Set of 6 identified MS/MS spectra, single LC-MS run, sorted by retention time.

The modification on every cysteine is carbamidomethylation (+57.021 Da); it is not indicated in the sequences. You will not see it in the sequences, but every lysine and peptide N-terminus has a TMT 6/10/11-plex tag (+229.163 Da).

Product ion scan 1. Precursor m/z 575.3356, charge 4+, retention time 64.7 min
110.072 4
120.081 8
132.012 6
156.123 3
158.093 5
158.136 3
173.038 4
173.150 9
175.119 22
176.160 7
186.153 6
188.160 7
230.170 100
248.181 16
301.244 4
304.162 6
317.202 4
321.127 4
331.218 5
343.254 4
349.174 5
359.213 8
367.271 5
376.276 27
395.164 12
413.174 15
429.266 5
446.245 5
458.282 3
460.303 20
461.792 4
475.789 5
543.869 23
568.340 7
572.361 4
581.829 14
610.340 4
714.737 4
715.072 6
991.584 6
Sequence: ESFKPDTDGEKK picked at isotope +1
Est. probability: 0.99
Modifications: only the fixed ones
Intensity explained: 50%
Annotated peaks:
376.276: y1
367.271: y2^2
460.303: y4^2
568.340: y6^2
359.213: b1
446.245: b2
475.789: b4^2
581.829: b6^2
331.218: a1
120.081: F immonium
230.170: intact tag

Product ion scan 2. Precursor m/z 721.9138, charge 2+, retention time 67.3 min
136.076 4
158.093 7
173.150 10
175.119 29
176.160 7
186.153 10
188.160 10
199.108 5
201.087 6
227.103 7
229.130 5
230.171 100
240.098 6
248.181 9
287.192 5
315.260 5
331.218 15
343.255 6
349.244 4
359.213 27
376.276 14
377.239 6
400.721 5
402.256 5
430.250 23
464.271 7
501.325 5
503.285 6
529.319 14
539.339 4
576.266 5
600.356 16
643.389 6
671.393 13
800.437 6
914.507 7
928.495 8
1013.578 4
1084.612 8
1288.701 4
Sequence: EAVAAEQVAVAR
Est. probability: 0.99
Modifications: only the fixed ones
Intensity explained: 69%
Annotated peaks:
175.119: y1
643.389: y6
914.507: y9
1013.578: y10
1084.612: y11
359.213: b1
430.250: b2
529.319: b3
600.356: b4
671.393: b5
800.437: b6
928.495: b7
158.093: y1-NH3
229.130: y2-NH3
331.218: a1
402.256: a2
501.325: a3
201.087: internal AE
230.171: intact tag

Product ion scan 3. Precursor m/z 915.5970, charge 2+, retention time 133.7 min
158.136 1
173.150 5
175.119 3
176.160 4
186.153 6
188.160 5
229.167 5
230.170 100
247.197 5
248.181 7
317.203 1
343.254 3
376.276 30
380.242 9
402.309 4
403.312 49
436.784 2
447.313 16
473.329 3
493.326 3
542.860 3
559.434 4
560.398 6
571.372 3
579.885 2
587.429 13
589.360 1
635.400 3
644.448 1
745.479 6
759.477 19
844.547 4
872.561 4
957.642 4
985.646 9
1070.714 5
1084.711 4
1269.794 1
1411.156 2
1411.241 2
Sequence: KGDLLVGQIAK picked at isotope +1
Est. probability: 0.99
Modifications: only the fixed ones
Intensity explained: 66%
Source protein: Chaperone protein dnaK (dnaK, Q4G366)
Position in protein: 45-55
Species: Emiliania huxleyi
Annotated peaks:
376.276: y1
447.313: y2
560.398: y3
745.479: y5
844.547: y6
1070.714: y8
587.429: b1
644.448: b2
759.477: b3
872.561: b4
985.646: b5
493.326: b5^2
1084.711: b6
542.860: b6^2
571.372: b7^2
1269.794: b8
635.400: b8^2
559.434: a1
230.170: intact tag

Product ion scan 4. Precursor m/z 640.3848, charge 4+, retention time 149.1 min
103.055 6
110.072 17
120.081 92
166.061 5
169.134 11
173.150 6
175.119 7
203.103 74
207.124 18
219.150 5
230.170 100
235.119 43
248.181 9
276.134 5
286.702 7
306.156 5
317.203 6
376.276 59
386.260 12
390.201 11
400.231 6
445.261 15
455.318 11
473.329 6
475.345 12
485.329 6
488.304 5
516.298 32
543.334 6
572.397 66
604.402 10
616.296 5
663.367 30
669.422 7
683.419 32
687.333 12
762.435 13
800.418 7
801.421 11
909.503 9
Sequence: SQAFVFVKPHAVTDPVK picked at isotope +1
Est. probability: 0.99
Modifications: only the fixed ones
Intensity explained: 73%
Annotated peaks:
376.276: y1
475.345: y2
572.397: y3
286.702: y3^2
317.203: b1
445.261: b2
516.298: b3
663.367: b4
762.435: b5
909.503: b6
683.419: b8^2
488.304: a3
207.124: internal PH-CO
235.119: internal PH
306.156: internal PHA
455.318: internal KP
604.402: internal FVK
110.072: H immonium
120.081: F immonium
230.170: intact tag

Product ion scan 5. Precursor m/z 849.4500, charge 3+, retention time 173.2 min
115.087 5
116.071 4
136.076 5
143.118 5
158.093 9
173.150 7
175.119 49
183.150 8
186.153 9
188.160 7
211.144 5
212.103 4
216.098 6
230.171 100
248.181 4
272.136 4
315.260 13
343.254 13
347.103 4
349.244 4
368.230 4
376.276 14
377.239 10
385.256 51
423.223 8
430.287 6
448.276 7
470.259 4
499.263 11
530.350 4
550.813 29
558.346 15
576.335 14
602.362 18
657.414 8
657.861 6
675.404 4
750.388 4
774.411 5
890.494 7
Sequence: ISQVCGELDVDGLRGDIVTNR picked at isotope +1
Est. probability: 0.90
Modifications: only the fixed ones
Intensity explained: 57%
Source protein: Mg-protoporphyrin IX chelatase (chlI, Q4G388)
Position in protein: 277-297
Species: Emiliania huxleyi
Annotated peaks:
175.119: y1
602.362: y5
774.411: y7
550.813: y10^2
657.861: y12^2
343.254: b1
430.287: b2
558.346: b3
657.414: b4
158.093: y1-NH3
272.136: y2-NH3
315.260: a1
530.350: a3
347.103: internal CGE
230.171: intact tag

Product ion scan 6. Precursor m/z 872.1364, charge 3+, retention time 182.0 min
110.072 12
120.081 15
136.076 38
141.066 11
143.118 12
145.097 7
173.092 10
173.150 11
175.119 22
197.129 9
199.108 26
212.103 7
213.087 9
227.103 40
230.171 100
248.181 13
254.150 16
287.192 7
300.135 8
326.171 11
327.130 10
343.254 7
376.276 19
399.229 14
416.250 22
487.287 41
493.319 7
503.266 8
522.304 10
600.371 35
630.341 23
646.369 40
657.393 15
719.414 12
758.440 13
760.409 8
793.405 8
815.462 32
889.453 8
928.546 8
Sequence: WAIGTGLTATPEVAQETHAYIR
Est. probability: 0.99
Modifications: only the fixed ones
Intensity explained: 53%
Source protein: Triosephosphate isomerase (TIM, R1CNI7)
Position in protein: 171-192
Species: Emiliania huxleyi
Annotated peaks:
175.119: y1
522.304: y4
760.409: y6
889.453: y7
793.405: y14^2
416.250: b1
487.287: b2
600.371: b3
657.393: b4
758.440: b5
815.462: b6
928.546: b7
326.171: internal PEV
110.072: H immonium
136.076: Y immonium
230.171: intact tag

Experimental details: Organism of origin: Emiliania huxleyi. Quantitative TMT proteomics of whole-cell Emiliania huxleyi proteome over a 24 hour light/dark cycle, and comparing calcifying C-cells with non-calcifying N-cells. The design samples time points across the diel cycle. Protease: trypsin. Run on Q Exactive HF, fragmented with HCD.